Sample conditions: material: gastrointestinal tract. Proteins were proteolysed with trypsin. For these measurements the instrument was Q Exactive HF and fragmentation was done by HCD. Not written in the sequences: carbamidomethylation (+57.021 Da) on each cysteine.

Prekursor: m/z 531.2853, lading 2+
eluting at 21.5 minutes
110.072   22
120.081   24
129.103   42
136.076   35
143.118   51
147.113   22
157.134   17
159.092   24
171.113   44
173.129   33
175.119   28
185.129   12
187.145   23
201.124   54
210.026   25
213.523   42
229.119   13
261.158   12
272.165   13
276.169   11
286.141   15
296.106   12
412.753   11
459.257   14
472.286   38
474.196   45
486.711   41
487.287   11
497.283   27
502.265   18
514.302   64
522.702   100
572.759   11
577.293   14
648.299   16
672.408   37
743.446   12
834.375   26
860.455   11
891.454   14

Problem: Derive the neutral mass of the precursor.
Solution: 1060.556 Da, where the mass equals 2 times (m/z − 1.00728).

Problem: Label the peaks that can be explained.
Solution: y1 at 147.113, y2 at 261.158, y5 at 514.302, y8 at 891.454, b2 at 171.113, b3 at 286.141, y1-H2O at 129.103, a2 at 143.118, immonium Y at 136.076

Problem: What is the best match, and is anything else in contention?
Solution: VADYVPGVNK
Match probability: 99%
Other candidates: none in contention

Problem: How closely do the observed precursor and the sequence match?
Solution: Error in ppm: +0.7 (calculated m/z 531.2849).

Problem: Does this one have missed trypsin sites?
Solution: Missed sites: 0.

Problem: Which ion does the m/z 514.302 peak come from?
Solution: The ion observed at m/z 514.302 is y5. It represents the last 5 residues (PGVNK), charge 1+.